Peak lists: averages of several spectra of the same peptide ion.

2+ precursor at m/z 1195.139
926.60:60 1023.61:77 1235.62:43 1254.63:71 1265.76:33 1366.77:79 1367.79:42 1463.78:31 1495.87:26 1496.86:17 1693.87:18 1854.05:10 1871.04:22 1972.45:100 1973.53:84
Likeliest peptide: (+304.21)-ITC(+57.02)SQETEPLGTAGPLALAR [strong, 90%]
Theoretical neutral mass: 2388.2626 Da
Intensity explained: 64%
Peak identities: [(926.60, "y10"), (1023.61, "b6"), (1235.62, "b8-H2O"), (1265.76, "y13"), (1366.77, "y14"), (1367.79, "y14 iso1"), (1463.78, "b10"), (1495.87, "y15"), (1496.86, "y15 iso1"), (1693.87, "y17-NH3"), (1854.05, "y18-NH3"), (1871.04, "y18")]

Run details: Organism of origin: Arabidopsis thaliana. These are CID spectra. Expect fragment mass errors of up to 0.5 m/z.